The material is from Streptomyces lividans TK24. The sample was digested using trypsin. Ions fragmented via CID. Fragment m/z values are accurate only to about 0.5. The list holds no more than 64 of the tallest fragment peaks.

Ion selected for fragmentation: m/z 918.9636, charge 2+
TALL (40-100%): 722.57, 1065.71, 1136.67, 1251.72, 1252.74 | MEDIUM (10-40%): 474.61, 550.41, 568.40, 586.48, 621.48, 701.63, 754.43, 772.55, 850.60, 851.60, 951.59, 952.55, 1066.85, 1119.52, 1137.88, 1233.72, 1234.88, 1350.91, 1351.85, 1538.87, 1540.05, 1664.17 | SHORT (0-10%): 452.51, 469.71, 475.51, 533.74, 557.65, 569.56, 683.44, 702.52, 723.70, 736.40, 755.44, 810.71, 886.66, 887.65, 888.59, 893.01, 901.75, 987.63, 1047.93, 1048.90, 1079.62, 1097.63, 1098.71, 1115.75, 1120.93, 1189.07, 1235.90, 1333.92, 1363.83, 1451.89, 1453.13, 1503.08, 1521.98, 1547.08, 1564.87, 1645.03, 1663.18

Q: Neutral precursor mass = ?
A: It comes to 1835.913 Da, via (m/z − 1.00728) × 2.

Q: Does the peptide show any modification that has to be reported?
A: Yes, it bears oxidation on M13.

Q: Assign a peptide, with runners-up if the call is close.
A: AQVSTVDANTQTM[Oxidation]TVVR
Confidence: near certain
Also possible: none close

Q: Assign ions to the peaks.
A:
y4+ 474.61
y4+ 13C 475.51
b6-H2O+ 568.40
b6+ 586.48
y5+ 621.48
b7-H2O+ 683.44
b7+ 701.63
b7+ 13C 702.52
y6+ 722.57
y6+ 13C 723.70
b8-H2O+ 754.43
b8-H2O+ 13C 755.44
b8+ 772.55
y15-H2O++ 810.71
y7+ 850.60
y7+ 13C 851.60
b9+ 886.66
y8+ 951.59
y8+ 13C 952.55
b10+ 987.63
y9+ 1065.71
y9+ 13C 1066.85
b11-H2O+ 1097.63
b11-NH3+ 1098.71
b11+ 1115.75
y10+ 1136.67
y11-H2O+ 1233.72
y11+ 1251.72
y11+ 13C 1252.74
y12-NH3+ 1333.92
y12+ 1350.91
y12+ 13C 1351.85
b13+ 1363.83
y13+ 1451.89
y14-NH3+ 1521.98
y14+ 1538.87
y14+ 13C 1540.05
b16-H2O+ 1645.03

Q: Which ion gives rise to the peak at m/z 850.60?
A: For m/z 850.60, the assignment is y7+: the last 7 residues (QTMTVVR), charge 1+.

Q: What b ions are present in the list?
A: b6, b7, b8, b9, b10, b11 and b13.

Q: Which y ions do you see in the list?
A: y4, y5, y6, y7, y8, y9, y10, y11, y12, y13 and y14.